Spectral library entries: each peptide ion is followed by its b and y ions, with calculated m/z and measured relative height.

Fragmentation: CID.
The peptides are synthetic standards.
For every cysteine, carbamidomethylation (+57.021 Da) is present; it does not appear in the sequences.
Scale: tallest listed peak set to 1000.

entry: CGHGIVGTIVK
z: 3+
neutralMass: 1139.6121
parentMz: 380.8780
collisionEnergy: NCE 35
msms:
  147.113: 137  # y1
  206.574: 59  # b4++
  218.059: 39  # b2
  230.660: 39  # y4++
  246.181: 78  # y2
  259.171: 78  # y5++
  263.116: 294  # b5++
  308.705: 274  # y6++
  312.650: 314  # b6++
  341.160: 78  # b7++
  355.118: 137  # b3
  359.265: 392  # y3
  365.247: 39  # y7++
  391.684: 20  # b8++
  393.758: 59  # y8++
  412.140: 118  # b4
  448.226: 78  # b9++
  460.313: 137  # y4
  462.287: 98  # y9++
  490.798: 118  # y10++
  497.761: 98  # b10++
  517.334: 1000  # y5
  525.224: 392  # b5
  616.403: 471  # y6
  624.292: 78  # b6
  681.314: 20  # b7
  782.361: 39  # b8

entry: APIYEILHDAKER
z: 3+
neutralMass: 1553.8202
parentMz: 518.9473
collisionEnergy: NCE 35
msms:
  169.097: 31  # b2
  216.632: 31  # y3++
  252.150: 31  # y4++
  282.181: 31  # b3
  309.664: 15  # y5++
  378.193: 46  # y6++
  432.257: 31  # y3
  434.735: 46  # y7++
  445.245: 31  # b4
  469.261: 31  # b8++
  491.277: 139  # y8++
  503.294: 92  # y4
  555.799: 154  # y9++
  574.287: 31  # b5
  618.321: 46  # y5
  637.330: 954  # y10++
  687.371: 62  # b6
  690.862: 31  # b12++
  693.872: 1000  # y11++
  742.399: 154  # y12++
  755.379: 31  # y6

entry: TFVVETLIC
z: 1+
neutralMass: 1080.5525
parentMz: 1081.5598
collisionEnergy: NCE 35
msms:
  506.264: 36  # y4
  576.303: 36  # b5
  635.307: 36  # y5
  677.350: 72  # b6
  734.375: 48  # y6
  790.435: 650  # b7
  833.444: 12  # y7
  903.519: 1000  # b8

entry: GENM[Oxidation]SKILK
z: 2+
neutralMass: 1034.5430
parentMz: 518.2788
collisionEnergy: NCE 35
msms:
  147.113: 47  # y1
  187.071: 47  # b2
  260.197: 233  # y2
  301.114: 47  # b3
  368.225: 23  # y6++
  373.281: 140  # y3
  388.684: 47  # b7++
  425.247: 1000  # y7++
  445.226: 47  # b8++
  448.150: 47  # b4
  489.768: 70  # y8++
  501.376: 279  # y4
  588.408: 116  # y5
  663.277: 47  # b6
  735.443: 116  # y6
  776.361: 302  # b7
  849.486: 116  # y7
  889.445: 488  # b8

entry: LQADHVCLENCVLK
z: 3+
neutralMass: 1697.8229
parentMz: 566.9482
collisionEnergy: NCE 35
msms:
  242.150: 70  # b2
  260.197: 10  # y2
  412.690: 20  # b7++
  469.232: 10  # b8++
  518.252: 30  # y8++
  519.296: 10  # y4
  533.753: 10  # b9++
  633.339: 40  # y5
  636.315: 30  # y10++
  664.341: 10  # b6
  693.829: 60  # y11++
  720.324: 80  # b12++
  729.347: 1000  # y12++
  762.381: 40  # y6
  776.866: 20  # b13++
  793.377: 150  # y13++
  824.372: 10  # b7
  875.466: 40  # y7
  1035.496: 30  # y8

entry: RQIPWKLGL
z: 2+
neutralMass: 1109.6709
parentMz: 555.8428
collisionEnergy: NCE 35
msms:
  189.123: 30  # y2
  285.167: 40  # b2
  302.207: 80  # y3
  398.251: 600  # b3
  405.243: 20  # b6++
  430.302: 110  # y4
  461.785: 1000  # b7++
  490.295: 520  # b8++
  495.304: 30  # b4
  616.382: 10  # y5
  681.383: 420  # b5
  713.434: 220  # y6
  809.478: 540  # b6
  826.519: 10  # y7
  922.562: 20  # b7
  954.577: 20  # y8
  979.584: 10  # b8

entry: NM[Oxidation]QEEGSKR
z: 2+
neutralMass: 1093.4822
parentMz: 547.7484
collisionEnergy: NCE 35
msms:
  175.119: 125  # y1
  262.086: 250  # b2
  390.246: 125  # y3
  417.209: 125  # y7++
  447.267: 375  # y4
  490.727: 500  # y8++
  519.187: 250  # b4
  576.310: 375  # y5
  648.229: 125  # b5
  705.251: 375  # b6
  833.411: 1000  # y7
  920.378: 62  # b8

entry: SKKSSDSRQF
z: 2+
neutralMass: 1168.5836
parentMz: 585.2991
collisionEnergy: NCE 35
msms:
  216.134: 220  # b2
  326.656: 20  # y5++
  344.229: 170  # b3
  431.261: 80  # b4
  438.730: 20  # b8++
  477.736: 1000  # y8++
  502.760: 120  # b9++
  518.293: 90  # b5
  537.278: 660  # y4
  541.783: 130  # y9++
  633.320: 330  # b6
  652.305: 70  # y5
  720.352: 30  # b7
  739.337: 230  # y6
  826.369: 730  # y7
  876.453: 20  # b8
  954.464: 340  # y8

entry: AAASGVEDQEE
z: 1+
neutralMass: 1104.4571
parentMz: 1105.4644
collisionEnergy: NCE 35
msms:
  405.162: 20  # y3
  457.241: 110  # b6
  586.283: 210  # b7
  649.231: 130  # y5
  701.310: 300  # b8
  748.300: 50  # y6
  805.321: 230  # y7
  829.369: 450  # b9
  892.353: 350  # y8
  958.411: 1000  # b10
  963.390: 520  # y9
  1034.427: 20  # y10

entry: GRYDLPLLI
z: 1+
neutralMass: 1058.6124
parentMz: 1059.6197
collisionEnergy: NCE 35
msms:
  377.193: 40  # b3
  455.323: 90  # y4
  492.220: 1000  # b4
  568.407: 10  # y5
  605.304: 340  # b5
  683.434: 20  # y6
  702.357: 20  # b6
  815.441: 80  # b7
  928.525: 330  # b8